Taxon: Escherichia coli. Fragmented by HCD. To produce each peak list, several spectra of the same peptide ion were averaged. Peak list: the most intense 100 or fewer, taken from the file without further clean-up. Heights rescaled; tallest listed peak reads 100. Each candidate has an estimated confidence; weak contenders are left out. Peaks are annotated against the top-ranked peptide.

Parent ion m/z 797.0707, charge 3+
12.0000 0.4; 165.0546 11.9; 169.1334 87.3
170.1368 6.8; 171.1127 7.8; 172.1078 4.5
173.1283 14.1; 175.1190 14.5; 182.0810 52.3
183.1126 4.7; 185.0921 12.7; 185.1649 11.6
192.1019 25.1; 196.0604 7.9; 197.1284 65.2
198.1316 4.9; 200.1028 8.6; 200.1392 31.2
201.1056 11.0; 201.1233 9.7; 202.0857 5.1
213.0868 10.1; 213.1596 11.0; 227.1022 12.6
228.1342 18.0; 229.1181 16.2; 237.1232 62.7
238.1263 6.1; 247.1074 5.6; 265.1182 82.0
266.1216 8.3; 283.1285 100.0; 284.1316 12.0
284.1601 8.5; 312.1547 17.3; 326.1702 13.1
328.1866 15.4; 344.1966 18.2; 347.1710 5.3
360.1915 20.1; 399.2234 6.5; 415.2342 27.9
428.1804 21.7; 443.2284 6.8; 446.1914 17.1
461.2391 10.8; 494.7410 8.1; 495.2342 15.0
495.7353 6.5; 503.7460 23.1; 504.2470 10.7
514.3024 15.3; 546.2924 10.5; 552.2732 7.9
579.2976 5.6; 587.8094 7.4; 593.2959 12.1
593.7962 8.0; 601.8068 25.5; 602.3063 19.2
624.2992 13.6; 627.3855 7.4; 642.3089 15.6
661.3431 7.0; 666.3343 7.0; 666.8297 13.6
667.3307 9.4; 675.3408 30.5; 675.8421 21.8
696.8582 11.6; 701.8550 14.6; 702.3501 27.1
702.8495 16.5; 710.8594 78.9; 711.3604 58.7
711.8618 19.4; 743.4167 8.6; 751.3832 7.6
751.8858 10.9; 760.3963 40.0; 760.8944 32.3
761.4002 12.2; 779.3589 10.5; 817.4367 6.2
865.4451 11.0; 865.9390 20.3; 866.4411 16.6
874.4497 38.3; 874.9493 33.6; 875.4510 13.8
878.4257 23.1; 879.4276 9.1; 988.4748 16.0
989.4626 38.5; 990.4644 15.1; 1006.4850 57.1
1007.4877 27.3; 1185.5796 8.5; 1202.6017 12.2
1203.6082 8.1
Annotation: 182.0810 y1, 283.1285 y2, 446.1914 y3, 200.1028 b2, 347.1710 b3, 779.3589 b7, 878.4257 b8, 1006.4850 b9, 503.7460 b9++, 552.2732 b10++, 1202.6017 b11, 601.8068 b11++, 675.3408 b12++, 710.8594 b13++, 760.3963 b14++, 874.4497 b16++, 265.1182 y2-H2O, 428.1804 y3-H2O, 988.4748 b9-H2O, 989.4626 b9-NH3, 494.7410 b9-H2O++, 495.2342 b9-NH3++, 1185.5796 b11-NH3, 593.2959 b11-NH3++, 666.3343 b12-H2O++, 666.8297 b12-NH3++, 701.8550 b13-H2O++, 702.3501 b13-NH3++, 751.3832 b14-H2O++, 751.8858 b14-NH3++, 865.4451 b16-H2O++, 865.9390 b16-NH3++, 172.1078 a2, 169.1334 internal PV-CO, 171.1127 internal AV, 185.0921 internal DP-CO, 185.1649 internal VL-CO, 197.1284 internal PV, 200.1392 internal VQ-CO, 201.1233 internal LD-CO, 213.0868 internal DP, 213.1596 internal VL, 228.1342 internal VQ, 229.1181 internal LD, 312.1547 internal DPV, 326.1702 internal LDP, 328.1866 internal VLD, 344.1966 internal PVF, 360.1915 internal PVY, 399.2234 internal AVLD, 415.2342 internal PVFA, 461.2391 internal PVYT, 514.3024 internal PVFAV, 627.3855 internal PVFAVL, 170.1368 internal PV-CO isotope, 198.1316 internal PV isotope, 266.1216 y2-H2O isotope, 284.1316 y2 isotope, 495.7353 b9-NH3++ isotope, 504.2470 b9++ isotope, 593.7962 b11-NH3++ isotope, 602.3063 b11++ isotope, 667.3307 b12-NH3++ isotope, 675.8421 b12++ isotope, 702.8495 b13-NH3++ isotope, 711.3604 b13++ isotope, 711.8618 b13++ 2nd isotope, 760.8944 b14++ isotope, 761.4002 b14++ 2nd isotope, 866.4411 b16-NH3++ isotope, 874.9493 b16++ isotope, 875.4510 b16++ 2nd isotope, 879.4276 b8 isotope, 990.4644 b9-NH3 isotope, 1007.4877 b9 isotope, 1203.6082 b11 isotope
Proposed peptide: QAFHSAHVQPVFAVLDPVYTY [99%]
PTMs: none
Cleavages seen: 14 of 20
Organism: Escherichia coli